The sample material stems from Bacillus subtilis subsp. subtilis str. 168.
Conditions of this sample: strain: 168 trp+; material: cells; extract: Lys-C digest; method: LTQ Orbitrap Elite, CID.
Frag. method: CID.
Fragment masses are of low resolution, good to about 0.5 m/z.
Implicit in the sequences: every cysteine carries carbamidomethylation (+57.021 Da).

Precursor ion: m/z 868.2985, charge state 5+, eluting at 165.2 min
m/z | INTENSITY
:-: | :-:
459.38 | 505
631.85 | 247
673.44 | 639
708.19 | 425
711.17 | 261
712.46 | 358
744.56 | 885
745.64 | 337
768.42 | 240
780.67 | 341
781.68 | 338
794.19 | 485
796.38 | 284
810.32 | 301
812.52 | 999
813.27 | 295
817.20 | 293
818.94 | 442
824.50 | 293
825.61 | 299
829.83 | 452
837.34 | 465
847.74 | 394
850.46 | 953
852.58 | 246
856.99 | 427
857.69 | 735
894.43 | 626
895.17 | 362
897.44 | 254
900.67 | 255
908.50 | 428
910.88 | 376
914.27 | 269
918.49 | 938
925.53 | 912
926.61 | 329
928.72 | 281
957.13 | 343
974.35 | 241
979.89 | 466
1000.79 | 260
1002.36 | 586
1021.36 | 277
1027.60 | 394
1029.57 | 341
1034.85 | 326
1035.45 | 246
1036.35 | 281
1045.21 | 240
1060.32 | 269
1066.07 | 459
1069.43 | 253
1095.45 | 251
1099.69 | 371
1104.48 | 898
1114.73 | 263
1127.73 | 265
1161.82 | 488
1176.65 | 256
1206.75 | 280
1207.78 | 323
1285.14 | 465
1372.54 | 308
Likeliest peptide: ITNIQEILPVLEQVVQQGKPLLLIAEDVEGEALATLVVNK, 90%
Chemical formula: C196H334N48O61 | Monoisotopic mass: 4336.4509 Da | Share of listed intensity explained: 27% | Backbone bonds with an ion: 10 of 39 | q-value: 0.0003 | Neutral mass: 4336.456 Da | Order taken from the database: I1-I7, P9-L11, E12-K19, P20-E29, G30-E31, T35-L36, V37-K40
Annotated peaks: y_4+ at 459.38, y_6+ at 673.44, y_7+ at 744.56, y_8+ at 857.69, y_9+ at 928.72, y_11+ at 1114.73, y_21++ at 1104.48, y_29+++ at 1035.45, b_7+ at 812.52, b_8+ at 925.53, y_7+ M+1 at 745.64, b_8+ M+1 at 926.61